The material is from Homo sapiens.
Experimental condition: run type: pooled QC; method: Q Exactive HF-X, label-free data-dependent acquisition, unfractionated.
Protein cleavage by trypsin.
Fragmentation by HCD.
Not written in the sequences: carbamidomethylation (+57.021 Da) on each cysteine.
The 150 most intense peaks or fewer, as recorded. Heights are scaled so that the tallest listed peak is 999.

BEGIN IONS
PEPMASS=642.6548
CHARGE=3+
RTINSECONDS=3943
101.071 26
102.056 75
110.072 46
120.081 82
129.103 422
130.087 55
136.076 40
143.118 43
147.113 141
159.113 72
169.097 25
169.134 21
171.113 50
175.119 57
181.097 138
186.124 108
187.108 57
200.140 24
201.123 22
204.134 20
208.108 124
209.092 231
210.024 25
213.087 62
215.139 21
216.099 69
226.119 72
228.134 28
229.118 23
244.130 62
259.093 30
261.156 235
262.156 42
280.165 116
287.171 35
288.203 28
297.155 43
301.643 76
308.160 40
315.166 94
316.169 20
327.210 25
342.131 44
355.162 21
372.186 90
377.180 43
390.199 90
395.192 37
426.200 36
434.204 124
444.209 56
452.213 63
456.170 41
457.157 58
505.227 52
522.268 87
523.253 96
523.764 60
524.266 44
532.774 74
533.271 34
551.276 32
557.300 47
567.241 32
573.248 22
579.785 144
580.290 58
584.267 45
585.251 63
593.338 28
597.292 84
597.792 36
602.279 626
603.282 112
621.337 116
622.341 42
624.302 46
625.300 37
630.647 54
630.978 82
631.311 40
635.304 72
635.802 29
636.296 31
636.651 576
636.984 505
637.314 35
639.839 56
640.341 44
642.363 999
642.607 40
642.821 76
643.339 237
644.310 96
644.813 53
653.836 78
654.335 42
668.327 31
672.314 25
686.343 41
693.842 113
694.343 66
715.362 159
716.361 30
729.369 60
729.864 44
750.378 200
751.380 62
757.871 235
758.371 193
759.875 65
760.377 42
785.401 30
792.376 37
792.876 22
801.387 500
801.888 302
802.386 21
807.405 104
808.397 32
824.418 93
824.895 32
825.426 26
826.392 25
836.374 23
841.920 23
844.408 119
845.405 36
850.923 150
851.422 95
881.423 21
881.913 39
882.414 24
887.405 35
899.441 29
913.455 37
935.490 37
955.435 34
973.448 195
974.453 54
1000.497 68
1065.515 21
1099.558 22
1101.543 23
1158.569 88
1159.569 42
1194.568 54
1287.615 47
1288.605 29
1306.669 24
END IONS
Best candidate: QPVSGAVEGKEELPDENK
Estimated confidence: 0.99
Mass error: +2.5 ppm
Intensity explained: 73%
Cleavages seen: 16 of 17
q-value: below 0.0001
Species: Homo sapiens
Observed mass: 1924.943 Da
Residues the ladder does not order: G5-A6
Assigned peaks: 101.071 -> a1 | 102.056 -> imm(E) | 129.103 -> y1-18 | 130.087 -> y1-17 | 143.118 -> internal-AV-28 | 147.113 -> y1 | 159.113 -> internal-VS-28 | 169.097 -> internal-VS-18 | 171.113 -> internal-AV | 186.124 -> internal-GK | 187.108 -> internal-VS | 201.123 -> internal-VE-28 | 208.108 -> b2-18 | 209.092 -> b2-17 | 213.087 -> internal-PD | 216.099 -> internal-SGA | 226.119 -> b2 | 228.134 -> internal-GAV | 229.118 -> internal-VE | 244.130 -> y2-17 | 259.093 -> internal-EE | 261.156 -> y2 | 262.156 -> y2 isotope | 297.155 -> internal-EGK-18 | 301.643 -> y5^2+ | 308.160 -> b3-17 | 315.166 -> internal-EGK | 316.169 -> internal-EGK isotope | 342.131 -> internal-PDE | 372.186 -> y3-18 | 390.199 -> y3 | 395.192 -> b4-17 | 444.209 -> internal-EGKE | 452.213 -> b5-17 | 456.170 -> internal-PDEN | 505.227 -> y4 | 522.268 -> b6-18 | 523.253 -> b6-17 | 532.774 -> b11-18^2+ | 533.271 -> b11-18^2+ isotope | 551.276 -> y9^2+ | 579.785 -> y10^2+ | 580.290 -> y10^2+ isotope | 584.267 -> y5-18 | 585.251 -> y5-17 | 597.292 -> b12-18^2+ | 597.792 -> b12-18^2+ isotope | 602.279 -> y5 | 603.282 -> y5 isotope | 621.337 -> b7-18 | 622.341 -> b7-18 isotope | 635.304 -> y11-18^2+ | 635.802 -> y11-18^2+ isotope | 636.651 -> p-18^3+ | 636.984 -> p-18^3+ isotope | 637.314 -> p-18^3+ 2nd isotope | 644.310 -> y11^2+ | 644.813 -> y11^2+ isotope | 653.836 -> b13-18^2+ | 654.335 -> b13-18^2+ isotope | 693.842 -> y12^2+ | 694.343 -> y12^2+ isotope | 715.362 -> y6 | 716.361 -> y6 isotope | 750.378 -> b8-18 | 751.380 -> b8-18 isotope | 757.871 -> y14^2+ | 758.371 -> y14^2+ isotope | 759.875 -> b15-18^2+ | 760.377 -> b15-18^2+ isotope | 792.376 -> y15-18^2+ | 792.876 -> y15-18^2+ isotope | 801.387 -> y15^2+ | 801.888 -> y15^2+ isotope | 802.386 -> y15^2+ 2nd isotope | 807.405 -> b9-18 | 824.895 -> b16-17^2+ | 826.392 -> y7-18 | 841.920 -> y16-18^2+ | 844.408 -> y7 | 845.405 -> y7 isotope | 850.923 -> y16^2+ | 851.422 -> y16^2+ isotope | 881.423 -> b17-18^2+ | 881.913 -> b17-17^2+ | 882.414 -> b17-17^2+ isotope | 899.441 -> y17^2+ | 935.490 -> b10-18 | 955.435 -> y8-18 | 973.448 -> y8 | 974.453 -> y8 isotope | 1065.515 -> b11-17 | 1101.543 -> y9 | 1158.569 -> y10 | 1159.569 -> y10 isotope | 1194.568 -> b12-17 | 1287.615 -> y11 | 1306.669 -> b13-18